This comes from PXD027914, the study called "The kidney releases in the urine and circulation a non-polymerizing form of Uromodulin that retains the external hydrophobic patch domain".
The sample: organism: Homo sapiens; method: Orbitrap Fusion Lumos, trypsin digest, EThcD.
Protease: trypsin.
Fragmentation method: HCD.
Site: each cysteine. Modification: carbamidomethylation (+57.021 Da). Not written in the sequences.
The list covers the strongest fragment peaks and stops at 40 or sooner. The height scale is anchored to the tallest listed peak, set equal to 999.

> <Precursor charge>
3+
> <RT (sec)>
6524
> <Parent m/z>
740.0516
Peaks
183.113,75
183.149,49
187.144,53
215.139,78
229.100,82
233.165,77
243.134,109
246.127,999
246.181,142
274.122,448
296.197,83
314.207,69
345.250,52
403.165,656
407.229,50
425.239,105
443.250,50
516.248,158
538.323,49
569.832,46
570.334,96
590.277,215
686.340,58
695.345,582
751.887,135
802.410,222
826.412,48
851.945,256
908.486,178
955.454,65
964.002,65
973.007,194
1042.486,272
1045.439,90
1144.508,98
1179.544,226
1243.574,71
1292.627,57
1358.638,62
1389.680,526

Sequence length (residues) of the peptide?
Its length is 19 residues.

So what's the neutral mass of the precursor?
2217.133 Da. Working: subtract the proton mass 1.00728 from the m/z, then multiply by 3.

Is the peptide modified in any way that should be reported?
No reportable modification.

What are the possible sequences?
CLELVTLPIHSECSYAVVK
Match probability: 90%
Close rivals: n/a

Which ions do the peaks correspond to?
* 246.181 = y2
* 345.250 = y3
* 826.412 = y7
* 955.454 = y8
* 1042.486 = y9
* 1179.544 = y10
* 590.277 = y10(2+)
* 1292.627 = y11
* 1389.680 = y12
* 695.345 = y12(2+)
* 751.887 = y13(2+)
* 802.410 = y14(2+)
* 851.945 = y15(2+)
* 908.486 = y16(2+)
* 973.007 = y17(2+)
* 274.122 = b2
* 403.165 = b3
* 516.248 = b4
* 686.340 = y12-H2O(2+)
* 964.002 = y17-H2O(2+)
* 246.127 = a2
* 187.144 = int. TL-CO
* 215.139 = int. TL
* 243.134 = int. LE
* 296.197 = int. LVT-H2O
* 314.207 = int. LVT
* 443.250 = int. ELVT

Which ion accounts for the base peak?
m/z 246.127 is due to a2, that is, the first 2 residues (CL), charge 1+, minus CO.

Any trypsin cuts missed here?
No site was missed.

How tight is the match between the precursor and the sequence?
The m/z should be 740.0464 in theory, so the error is +7.0 ppm.